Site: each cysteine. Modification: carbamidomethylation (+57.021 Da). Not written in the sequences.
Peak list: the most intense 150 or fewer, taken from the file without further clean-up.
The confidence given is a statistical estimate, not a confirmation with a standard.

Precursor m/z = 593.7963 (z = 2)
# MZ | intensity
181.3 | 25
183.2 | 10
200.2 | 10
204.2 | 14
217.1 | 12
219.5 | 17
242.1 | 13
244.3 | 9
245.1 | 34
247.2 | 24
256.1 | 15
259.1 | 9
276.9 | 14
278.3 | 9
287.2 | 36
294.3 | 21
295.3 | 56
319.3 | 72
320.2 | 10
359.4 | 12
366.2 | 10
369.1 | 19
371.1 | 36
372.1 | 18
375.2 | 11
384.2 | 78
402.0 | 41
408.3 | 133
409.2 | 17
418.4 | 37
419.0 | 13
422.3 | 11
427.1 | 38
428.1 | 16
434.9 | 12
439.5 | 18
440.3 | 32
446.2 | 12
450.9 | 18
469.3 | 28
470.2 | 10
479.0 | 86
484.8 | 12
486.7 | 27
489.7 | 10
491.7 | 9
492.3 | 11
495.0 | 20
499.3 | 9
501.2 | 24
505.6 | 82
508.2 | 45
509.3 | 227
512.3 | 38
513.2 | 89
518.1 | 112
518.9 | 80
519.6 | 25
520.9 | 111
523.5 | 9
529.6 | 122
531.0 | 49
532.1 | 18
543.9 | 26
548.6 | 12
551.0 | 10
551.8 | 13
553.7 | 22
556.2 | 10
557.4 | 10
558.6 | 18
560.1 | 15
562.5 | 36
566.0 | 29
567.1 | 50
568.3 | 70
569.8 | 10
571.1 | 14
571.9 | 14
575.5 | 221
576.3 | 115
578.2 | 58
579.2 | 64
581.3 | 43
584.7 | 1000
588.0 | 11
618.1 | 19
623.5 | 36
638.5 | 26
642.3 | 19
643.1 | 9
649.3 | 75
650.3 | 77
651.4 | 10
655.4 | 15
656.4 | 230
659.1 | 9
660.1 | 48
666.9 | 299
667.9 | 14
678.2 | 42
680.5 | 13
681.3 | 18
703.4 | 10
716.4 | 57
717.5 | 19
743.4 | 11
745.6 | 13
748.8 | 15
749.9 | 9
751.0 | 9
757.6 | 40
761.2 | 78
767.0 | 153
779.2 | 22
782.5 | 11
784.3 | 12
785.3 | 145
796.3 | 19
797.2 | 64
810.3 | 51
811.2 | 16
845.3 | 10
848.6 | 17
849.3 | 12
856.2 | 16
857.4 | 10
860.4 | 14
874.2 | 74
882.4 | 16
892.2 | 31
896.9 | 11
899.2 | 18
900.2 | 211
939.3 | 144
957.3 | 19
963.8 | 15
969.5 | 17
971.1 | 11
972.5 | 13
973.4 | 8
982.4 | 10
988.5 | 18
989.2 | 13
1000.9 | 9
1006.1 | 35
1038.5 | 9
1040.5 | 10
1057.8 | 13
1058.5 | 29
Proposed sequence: GAGTDEFTLNR(+6) - secure, 99%
Modified residues: a heavy SILAC label on R11; Calculated monoisotopic mass: 1185.5721 Da; Error: +5.0 ppm; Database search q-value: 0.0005; From protein: Annexin A3 (Anxa3, O35639); Residues: 264-274; Taxon: Mus musculus; Stretches of unproven order: G1-A2, G3-T4, N10-R11
Peak annotations:
b4 287.2
y2 295.3
b5 402.0
y3 408.3
y3 13C 409.2
y4 509.3
b6-H2O 513.2
y9-H2O^2 520.9
y9^2 529.6
b6 531.0
b6 13C 532.1
prec-H2O^2 584.7
a7 650.3
y5 656.4
b7 678.2
b8-H2O 761.2
b8 779.2
y6 785.3
y7 900.2
y9 1058.5

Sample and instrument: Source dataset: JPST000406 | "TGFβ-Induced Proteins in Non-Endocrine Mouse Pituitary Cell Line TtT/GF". Source species: Mus musculus. Sample conditions: strain: TtT/GF; material: cultured cells; silac mix: vehicle (light) and SB431542 TGFβ receptor I inhibitor (heavy); fraction: fraction 2. Digested with trypsin. MS/MS acquired on LTQ Orbitrap. Fragment tolerance: 0.5 m/z.